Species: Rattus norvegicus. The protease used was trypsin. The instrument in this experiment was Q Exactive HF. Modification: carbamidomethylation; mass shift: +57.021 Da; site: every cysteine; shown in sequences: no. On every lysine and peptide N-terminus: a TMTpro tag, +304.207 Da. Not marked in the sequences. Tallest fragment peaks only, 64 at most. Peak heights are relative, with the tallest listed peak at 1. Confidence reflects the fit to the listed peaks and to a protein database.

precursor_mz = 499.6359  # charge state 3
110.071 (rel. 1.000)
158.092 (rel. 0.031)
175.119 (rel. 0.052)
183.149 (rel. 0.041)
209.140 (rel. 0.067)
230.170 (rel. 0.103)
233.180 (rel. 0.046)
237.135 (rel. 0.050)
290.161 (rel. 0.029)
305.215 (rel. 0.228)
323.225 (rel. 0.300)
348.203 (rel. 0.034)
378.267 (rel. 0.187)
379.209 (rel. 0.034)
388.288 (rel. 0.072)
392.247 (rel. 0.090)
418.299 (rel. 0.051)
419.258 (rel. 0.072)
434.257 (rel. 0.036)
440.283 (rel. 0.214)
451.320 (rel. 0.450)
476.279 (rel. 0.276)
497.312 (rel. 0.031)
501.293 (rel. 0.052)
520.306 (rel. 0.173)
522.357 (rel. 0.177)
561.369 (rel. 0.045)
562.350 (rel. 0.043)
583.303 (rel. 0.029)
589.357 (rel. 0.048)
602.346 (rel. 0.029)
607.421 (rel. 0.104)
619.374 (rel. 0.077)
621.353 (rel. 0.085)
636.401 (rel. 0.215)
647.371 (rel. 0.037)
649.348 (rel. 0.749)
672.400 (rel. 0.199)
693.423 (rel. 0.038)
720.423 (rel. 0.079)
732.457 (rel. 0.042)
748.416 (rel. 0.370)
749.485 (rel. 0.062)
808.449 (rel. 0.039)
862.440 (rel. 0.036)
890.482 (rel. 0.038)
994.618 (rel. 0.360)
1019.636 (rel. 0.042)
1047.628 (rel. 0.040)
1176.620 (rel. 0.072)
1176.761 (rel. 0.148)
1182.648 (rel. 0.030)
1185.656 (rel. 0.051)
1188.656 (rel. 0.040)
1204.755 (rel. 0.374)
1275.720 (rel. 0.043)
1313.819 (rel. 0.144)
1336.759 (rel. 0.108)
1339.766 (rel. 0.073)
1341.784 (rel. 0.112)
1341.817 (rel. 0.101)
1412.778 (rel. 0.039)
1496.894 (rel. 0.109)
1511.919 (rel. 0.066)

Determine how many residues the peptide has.
8 residues.

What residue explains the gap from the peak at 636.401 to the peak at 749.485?
They sit 113.084 apart, and that matches leucine or isoleucine (L/I) (residue mass 113.084).

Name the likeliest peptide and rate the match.
SQEVINAK
Confidence in the match: secure
Other possibilities: none

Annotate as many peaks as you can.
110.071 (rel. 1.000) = ?
158.092 (rel. 0.031) = ?
175.119 (rel. 0.052) = ?
183.149 (rel. 0.041) = ?
209.140 (rel. 0.067) = ?
230.170 (rel. 0.103) = ?
233.180 (rel. 0.046) = ?
237.135 (rel. 0.050) = ?
290.161 (rel. 0.029) = ?
305.215 (rel. 0.228) = tag ion
323.225 (rel. 0.300) = ?
348.203 (rel. 0.034) = ?
378.267 (rel. 0.187) = ?
379.209 (rel. 0.034) = ?
388.288 (rel. 0.072) = ?
392.247 (rel. 0.090) = b1
418.299 (rel. 0.051) = ?
419.258 (rel. 0.072) = ?
434.257 (rel. 0.036) = ?
440.283 (rel. 0.214) = ?
451.320 (rel. 0.450) = y1
476.279 (rel. 0.276) = ?
497.312 (rel. 0.031) = ?
501.293 (rel. 0.052) = ?
520.306 (rel. 0.173) = b2
522.357 (rel. 0.177) = y2
561.369 (rel. 0.045) = ?
562.350 (rel. 0.043) = ?
583.303 (rel. 0.029) = ?
589.357 (rel. 0.048) = ?
602.346 (rel. 0.029) = ?
607.421 (rel. 0.104) = ?
619.374 (rel. 0.077) = y3-NH3
621.353 (rel. 0.085) = a3
636.401 (rel. 0.215) = y3
647.371 (rel. 0.037) = ?
649.348 (rel. 0.749) = b3
672.400 (rel. 0.199) = ?
693.423 (rel. 0.038) = ?
720.423 (rel. 0.079) = a4
732.457 (rel. 0.042) = y4-NH3
748.416 (rel. 0.370) = b4
749.485 (rel. 0.062) = y4
808.449 (rel. 0.039) = ?
862.440 (rel. 0.036) = ?
890.482 (rel. 0.038) = ?
994.618 (rel. 0.360) = ?
1019.636 (rel. 0.042) = ?
1047.628 (rel. 0.040) = ?
1176.620 (rel. 0.072) = ?
1176.761 (rel. 0.148) = ?
1182.648 (rel. 0.030) = ?
1185.656 (rel. 0.051) = ?
1188.656 (rel. 0.040) = ?
1204.755 (rel. 0.374) = ?
1275.720 (rel. 0.043) = ?
1313.819 (rel. 0.144) = ?
1336.759 (rel. 0.108) = ?
1339.766 (rel. 0.073) = ?
1341.784 (rel. 0.112) = ?
1341.817 (rel. 0.101) = ?
1412.778 (rel. 0.039) = ?
1496.894 (rel. 0.109) = parent
1511.919 (rel. 0.066) = ?

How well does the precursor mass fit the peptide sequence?
A theoretical m/z of 499.6358 puts the error at +0.2 ppm.

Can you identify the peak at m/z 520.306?
The peak at m/z 520.306 is assigned to b2, which represents the first 2 residues (SQ), charge 1+.

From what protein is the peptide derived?
Protein FAM110B (Fam110b, Q5BJX5), residues 64 to 71.